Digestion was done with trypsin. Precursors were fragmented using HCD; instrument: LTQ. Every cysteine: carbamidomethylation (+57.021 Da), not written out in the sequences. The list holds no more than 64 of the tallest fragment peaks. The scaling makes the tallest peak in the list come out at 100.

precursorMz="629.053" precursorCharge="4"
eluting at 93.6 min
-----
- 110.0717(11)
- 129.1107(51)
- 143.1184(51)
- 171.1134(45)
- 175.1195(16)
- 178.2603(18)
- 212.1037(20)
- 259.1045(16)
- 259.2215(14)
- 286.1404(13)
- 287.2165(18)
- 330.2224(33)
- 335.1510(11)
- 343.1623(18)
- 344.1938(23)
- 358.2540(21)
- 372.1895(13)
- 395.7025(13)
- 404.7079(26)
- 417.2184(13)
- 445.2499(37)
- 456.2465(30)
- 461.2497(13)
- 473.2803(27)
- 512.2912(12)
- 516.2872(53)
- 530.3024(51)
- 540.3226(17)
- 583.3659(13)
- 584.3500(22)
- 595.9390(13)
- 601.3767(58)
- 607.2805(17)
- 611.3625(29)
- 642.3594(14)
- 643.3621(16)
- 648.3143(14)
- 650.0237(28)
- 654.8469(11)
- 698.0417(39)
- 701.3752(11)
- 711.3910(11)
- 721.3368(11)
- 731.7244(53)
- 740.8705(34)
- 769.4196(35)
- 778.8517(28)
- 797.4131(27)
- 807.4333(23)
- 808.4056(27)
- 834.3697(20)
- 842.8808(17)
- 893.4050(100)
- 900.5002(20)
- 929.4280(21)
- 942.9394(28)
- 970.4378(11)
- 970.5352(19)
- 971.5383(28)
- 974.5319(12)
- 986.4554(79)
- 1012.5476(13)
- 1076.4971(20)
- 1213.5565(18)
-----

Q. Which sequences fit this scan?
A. {"VASGGGLSVTQDEVHFSGHAIECR": "99%"}

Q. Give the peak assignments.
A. 110.0717: immonium H, 143.1184: a(2), 171.1134: b(2), 175.1195: y(1), 259.1045: internal SGGG, 335.1510: y(2), 344.1938: a(5), 372.1895: b(5), 595.9390: y(15) 3+, 607.2805: y(10) 2+, 648.3143: y(5), 721.3368: y(12) 2+, 778.8517: y(13) 2+, 834.3697: y(14)-NH3 2+, 842.8808: y(14) 2+, 893.4050: y(15) 2+, 929.4280: y(8), 942.9394: y(16) 2+, 986.4554: y(17) 2+, 1076.4971: y(9), 1213.5565: y(10)